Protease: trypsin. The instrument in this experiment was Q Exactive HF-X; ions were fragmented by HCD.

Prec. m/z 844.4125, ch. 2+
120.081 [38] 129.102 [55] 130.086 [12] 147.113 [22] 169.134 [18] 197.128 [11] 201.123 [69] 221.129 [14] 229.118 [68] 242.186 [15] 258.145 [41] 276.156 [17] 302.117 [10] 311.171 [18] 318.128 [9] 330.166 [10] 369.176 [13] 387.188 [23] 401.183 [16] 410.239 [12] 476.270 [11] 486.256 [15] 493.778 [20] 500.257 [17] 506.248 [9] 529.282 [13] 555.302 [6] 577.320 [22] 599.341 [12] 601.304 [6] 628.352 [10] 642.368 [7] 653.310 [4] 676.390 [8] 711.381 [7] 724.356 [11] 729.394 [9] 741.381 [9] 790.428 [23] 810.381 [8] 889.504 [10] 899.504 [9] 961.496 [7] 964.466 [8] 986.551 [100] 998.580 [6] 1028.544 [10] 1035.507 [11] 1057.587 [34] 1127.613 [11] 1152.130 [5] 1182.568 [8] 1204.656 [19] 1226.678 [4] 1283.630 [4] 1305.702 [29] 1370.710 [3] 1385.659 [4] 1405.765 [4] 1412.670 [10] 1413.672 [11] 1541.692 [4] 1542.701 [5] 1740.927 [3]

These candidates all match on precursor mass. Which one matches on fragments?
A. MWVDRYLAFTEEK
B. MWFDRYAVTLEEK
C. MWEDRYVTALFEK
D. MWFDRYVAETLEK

Final answer: A, MWVDRYLAFTEEK.

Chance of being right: 99%
Ion assignments:
ion	m/z
imm F	120.081
y1-H2O	129.102
y1-NH3	130.086
y1	147.113
y2-H2O	258.145
y2	276.156
b2	318.128
y3-H2O	387.188
internal-WVD	401.183
y4	506.248
y5	653.310
y6	724.356
b7	964.466
b8	1035.507
b9	1182.568
b10	1283.630
y11	1370.710
b11	1412.670
b11 isotope	1413.672
b12	1541.692
b12 isotope	1542.701
Likely co-fragmented peptide: VETGVLKPGM(+15.99)VVTFAPVNVTTEVK (3+), giving b2 229.118, b3 330.166, y4 476.270, b5 486.256, y5 577.320, b6 599.341, y6 676.390, y7 790.428, y8 889.504, y9 986.551, b10 1028.544, y10 1057.587, b11 1127.613, y11 1204.656, b12 1226.678, y12 1305.702